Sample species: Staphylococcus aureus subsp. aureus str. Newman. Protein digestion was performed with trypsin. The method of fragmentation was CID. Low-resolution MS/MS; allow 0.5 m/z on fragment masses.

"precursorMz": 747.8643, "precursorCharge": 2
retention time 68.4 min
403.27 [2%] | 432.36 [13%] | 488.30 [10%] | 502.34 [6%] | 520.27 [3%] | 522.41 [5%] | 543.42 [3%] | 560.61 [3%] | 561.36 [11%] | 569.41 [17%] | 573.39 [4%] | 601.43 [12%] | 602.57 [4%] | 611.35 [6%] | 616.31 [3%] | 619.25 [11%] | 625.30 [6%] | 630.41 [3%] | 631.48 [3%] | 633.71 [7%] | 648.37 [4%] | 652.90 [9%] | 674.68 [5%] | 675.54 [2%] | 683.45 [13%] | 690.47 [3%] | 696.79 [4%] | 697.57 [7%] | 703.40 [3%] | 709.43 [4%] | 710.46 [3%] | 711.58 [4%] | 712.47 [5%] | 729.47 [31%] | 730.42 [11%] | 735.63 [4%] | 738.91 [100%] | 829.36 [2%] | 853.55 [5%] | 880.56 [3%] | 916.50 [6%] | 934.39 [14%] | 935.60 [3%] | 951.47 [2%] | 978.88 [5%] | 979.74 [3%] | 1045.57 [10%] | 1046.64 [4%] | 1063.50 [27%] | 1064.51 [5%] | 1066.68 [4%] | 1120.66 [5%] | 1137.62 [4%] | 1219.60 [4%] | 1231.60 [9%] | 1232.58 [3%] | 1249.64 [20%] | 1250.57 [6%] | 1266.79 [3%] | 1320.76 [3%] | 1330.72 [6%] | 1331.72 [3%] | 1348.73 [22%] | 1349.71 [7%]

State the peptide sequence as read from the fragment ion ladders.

In neutral form, the 2+ precursor at m/z 747.8643 has a mass of 1493.714 Da.

y series from the C-terminal end, starting value H2O + H+ (19.018):
y ion 432.36: +413.34 = an unassigned stretch
y ion 561.36: +129.00 = E
y ion 690.47: +129.11 = E
y ion 853.55: +163.08 = Y
y ion 1066.68: +213.13 = a mass that would fit G + R, or N + V
y ion 1137.62: +70.94 = A
y ion 1266.79: +129.17 = E
The last y ion falls 227.93 short of MH+, which corresponds to a mass that would fit D + L/I, or E + V, or M + P, or N + N

b series (read from the N-terminus; start 1.007, a proton):
b ion 934.39: +933.38 = an unassigned stretch
b ion 1063.50: +129.11 = E
b ion 1249.64: +186.14 = W
b ion 1348.73: +99.09 = V
MH+ - H2O - last b ion: 127.98 = K/Q

Reading, N- to C-terminus: <227.93>EA<213.13>YEEWV(K/Q) (unresolved stretches are given as masses).

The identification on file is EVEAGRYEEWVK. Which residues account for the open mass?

227.93 = EV (calculated 228.111)
213.13 = GR (calculated 213.123)
Total: 1493.715 Da calculated, 1493.714 Da from the precursor.

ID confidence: 99%
Annotated peaks:
  432.36 y3
  543.42 y4-H2O
  561.36 y4
  569.41 y9^2
  683.45 y11^2
  690.47 y5
  738.91 prec-H2O^2
  853.55 y6
  916.50 b8-H2O
  934.39 b8
  1045.57 b9-H2O
  1063.50 b9
  1064.51 b9 M+1
  1066.68 y8
  1120.66 y9-NH3
  1137.62 y9
  1231.60 b10-H2O
  1249.64 b10
  1250.57 b10 M+1
  1266.79 y10
  1330.72 b11-H2O
  1348.73 b11
  1349.71 b11 M+1